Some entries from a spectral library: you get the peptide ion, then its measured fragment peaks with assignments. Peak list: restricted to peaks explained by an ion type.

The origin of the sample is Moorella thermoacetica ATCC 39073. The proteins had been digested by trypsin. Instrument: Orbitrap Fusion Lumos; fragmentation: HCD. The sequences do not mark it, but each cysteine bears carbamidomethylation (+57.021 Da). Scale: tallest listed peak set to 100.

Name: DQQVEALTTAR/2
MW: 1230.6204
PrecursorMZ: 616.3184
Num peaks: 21
175.119 10 y(1)
200.140 5 internal QV-CO
226.083 7 b(2)-H2O
227.066 11 b(2)-NH3
228.135 3 internal QV
244.093 40 b(2)
246.156 4 y(2)
300.155 4 internal VEA
347.204 7 y(3)
355.125 14 b(3)-NH3
372.152 24 b(3)
448.252 20 y(4)
471.221 4 b(4)
485.770 12 y(9)-H2O^2
561.337 19 y(5)
632.373 42 y(6)
743.405 10 y(7)-H2O
761.416 100 y(7)
860.484 66 y(8)
970.538 8 y(9)-H2O
988.543 40 y(9)
How sure: confident, 99%

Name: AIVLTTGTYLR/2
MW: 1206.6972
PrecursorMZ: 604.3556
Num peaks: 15
136.076 21 Y immonium
157.134 61 a(2)
175.120 18 y(1)
185.129 58 b(2)
185.165 21 internal IV-CO
197.129 10 internal LT-H2O
213.160 13 internal IV
215.139 18 internal LT
284.197 46 b(3)
609.336 25 y(5)
710.385 42 y(6)
811.431 100 y(7)
906.512 8 y(8)-H2O
924.516 68 y(8)
1023.586 42 y(9)
How sure: confident, 99%

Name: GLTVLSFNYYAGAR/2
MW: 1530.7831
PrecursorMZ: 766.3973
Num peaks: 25
120.081 9 F immonium
136.076 19 Y immonium
143.118 14 a(2)
171.113 10 b(2)
173.128 14 internal TV-CO
175.119 16 y(1)
183.113 4 internal TV-H2O
201.124 11 internal TV
215.140 6 internal LT
254.150 39 b(3)-H2O
272.161 25 b(3)
303.177 5 y(3)
353.219 21 b(4)-H2O
371.232 5 b(4)
374.212 7 y(4)
537.278 9 y(5)
700.342 12 y(6)
814.387 23 y(7)
961.454 32 y(8)
1030.477 4 y(9)-H2O
1048.486 100 y(9)
1143.566 5 y(10)-H2O
1161.571 74 y(10)
1260.639 12 y(11)
1361.681 6 y(12)
How sure: confident, 99%

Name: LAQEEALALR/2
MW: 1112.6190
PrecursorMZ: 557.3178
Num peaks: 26
157.134 29 a(2)
175.119 14 y(1)
185.129 21 b(2)
200.103 12 internal AQ
230.113 4 internal QE-CO
240.098 3 internal QE-H2O
258.109 8 internal QE
288.203 11 y(2)
313.188 12 b(3)
329.145 4 internal AQE
359.240 38 y(3)
442.228 3 b(4)
456.251 75 y(8)-H2O^2
458.187 3 internal AQEE
465.257 8 y(8)^2
472.325 28 y(4)
543.362 42 y(5)
554.247 5 b(5)-NH3
654.392 5 y(6)-H2O
672.404 63 y(6)
783.437 8 y(7)-H2O
801.447 100 y(7)
911.499 7 y(8)-H2O
912.477 26 y(8)-NH3
929.505 52 y(8)
1000.543 33 y(9)
How sure: confident, 99%